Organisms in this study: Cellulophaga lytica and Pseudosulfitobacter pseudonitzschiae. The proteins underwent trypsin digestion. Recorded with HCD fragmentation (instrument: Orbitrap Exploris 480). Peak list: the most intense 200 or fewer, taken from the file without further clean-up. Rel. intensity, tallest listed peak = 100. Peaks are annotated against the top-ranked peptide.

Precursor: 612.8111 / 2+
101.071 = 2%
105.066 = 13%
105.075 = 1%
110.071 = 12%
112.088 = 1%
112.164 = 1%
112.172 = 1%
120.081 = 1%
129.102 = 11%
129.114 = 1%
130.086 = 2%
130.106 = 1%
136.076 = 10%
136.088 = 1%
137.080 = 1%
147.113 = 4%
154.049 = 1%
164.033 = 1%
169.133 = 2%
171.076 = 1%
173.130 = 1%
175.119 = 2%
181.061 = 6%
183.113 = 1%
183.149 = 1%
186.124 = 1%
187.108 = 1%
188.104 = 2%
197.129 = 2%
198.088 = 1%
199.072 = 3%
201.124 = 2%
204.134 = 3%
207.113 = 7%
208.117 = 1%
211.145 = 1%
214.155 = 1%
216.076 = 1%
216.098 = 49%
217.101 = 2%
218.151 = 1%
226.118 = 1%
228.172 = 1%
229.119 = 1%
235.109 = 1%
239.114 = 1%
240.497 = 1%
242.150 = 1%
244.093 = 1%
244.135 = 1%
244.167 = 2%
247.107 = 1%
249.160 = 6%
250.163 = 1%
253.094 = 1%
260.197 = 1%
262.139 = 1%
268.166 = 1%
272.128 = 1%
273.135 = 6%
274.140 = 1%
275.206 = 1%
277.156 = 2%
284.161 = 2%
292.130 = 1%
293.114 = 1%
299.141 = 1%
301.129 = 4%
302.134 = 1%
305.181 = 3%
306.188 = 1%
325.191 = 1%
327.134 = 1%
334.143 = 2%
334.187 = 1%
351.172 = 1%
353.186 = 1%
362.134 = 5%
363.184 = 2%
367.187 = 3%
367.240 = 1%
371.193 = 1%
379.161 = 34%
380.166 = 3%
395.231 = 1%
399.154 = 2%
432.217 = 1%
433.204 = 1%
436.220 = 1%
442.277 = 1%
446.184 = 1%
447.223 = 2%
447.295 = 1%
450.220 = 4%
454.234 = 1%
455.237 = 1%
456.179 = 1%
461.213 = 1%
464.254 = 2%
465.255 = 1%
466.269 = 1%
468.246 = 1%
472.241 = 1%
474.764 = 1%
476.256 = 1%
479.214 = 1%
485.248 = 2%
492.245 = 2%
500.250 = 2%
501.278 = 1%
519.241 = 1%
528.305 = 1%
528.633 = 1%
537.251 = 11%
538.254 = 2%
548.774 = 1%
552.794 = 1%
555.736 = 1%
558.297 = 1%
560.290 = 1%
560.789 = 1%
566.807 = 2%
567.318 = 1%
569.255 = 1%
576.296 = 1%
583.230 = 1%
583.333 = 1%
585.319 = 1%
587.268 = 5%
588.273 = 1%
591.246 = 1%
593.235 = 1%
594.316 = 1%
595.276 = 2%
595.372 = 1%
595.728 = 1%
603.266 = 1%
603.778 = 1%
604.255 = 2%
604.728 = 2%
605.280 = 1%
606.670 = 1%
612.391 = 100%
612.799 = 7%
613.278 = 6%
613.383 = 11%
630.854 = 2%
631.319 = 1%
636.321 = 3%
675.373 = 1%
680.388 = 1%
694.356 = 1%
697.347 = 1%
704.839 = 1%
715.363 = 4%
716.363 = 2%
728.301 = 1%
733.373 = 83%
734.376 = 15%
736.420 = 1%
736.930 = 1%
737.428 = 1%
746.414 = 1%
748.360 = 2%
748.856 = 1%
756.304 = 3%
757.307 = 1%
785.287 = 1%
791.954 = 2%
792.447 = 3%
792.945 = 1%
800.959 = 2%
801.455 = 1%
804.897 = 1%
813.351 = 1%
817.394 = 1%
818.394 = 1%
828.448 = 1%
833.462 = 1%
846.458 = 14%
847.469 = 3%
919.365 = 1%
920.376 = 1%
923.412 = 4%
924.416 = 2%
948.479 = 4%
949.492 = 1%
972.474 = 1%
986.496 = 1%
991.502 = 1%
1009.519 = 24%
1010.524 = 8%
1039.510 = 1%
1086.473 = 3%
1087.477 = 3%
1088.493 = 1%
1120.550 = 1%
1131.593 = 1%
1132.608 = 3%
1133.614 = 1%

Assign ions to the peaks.
y1 at 147.113; y2 at 262.139; y3 at 363.184; y4 at 450.220; y5 at 537.251; y6 at 636.321; y7 at 733.373; y7 2+ at 367.187; y8 at 846.458; y9 at 1009.519; b2 at 216.098; b3 at 379.161; b4 at 492.245; y1-H2O at 129.102; y1-NH3 at 130.086; y5-H2O at 519.241; y7-H2O at 715.363; y8-H2O at 828.448; y9-H2O at 991.502; y10-NH3 at 1120.550; y10-H2O 2+ at 560.290; b2-H2O at 198.088; b2-NH3 at 199.072; b3-NH3 at 362.134; a2 at 188.104; a4 at 464.254; internal PV-CO at 169.133; internal IP-CO at 183.149; internal VS at 187.108; internal PV at 197.129; internal IP at 211.145; internal YI-CO at 249.160; internal VSS at 274.140; internal YI at 277.156; internal PVS at 284.161; internal QY at 292.130; internal PVSS at 371.193; internal PVSST at 472.241; internal PVSSTD at 587.268; immonium Q at 101.071; immonium Y at 136.076; y1-H2O iso1 at 130.106; immonium Y iso1 at 137.080; b2 iso1 at 217.101; internal YI-CO iso1 at 250.163; b3 iso1 at 380.166; a4 iso1 at 465.255; y5 iso1 at 538.254; y10-H2O 2+ iso1 at 560.789; internal PVSSTD iso1 at 588.273; y7-H2O iso1 at 716.363; y7 iso1 at 734.376; y9 iso1 at 1010.524

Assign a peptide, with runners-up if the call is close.
SQYIPVSSTDK, 99%
Looks chimeric with: HYYEYYTGK [z=2] - y2 at 204.134; b2 at 301.129; y3 at 305.181; y4 at 468.246; b4 at 593.235; b5 at 756.304; b6 at 919.365; y7 at 923.412; y8 at 1086.473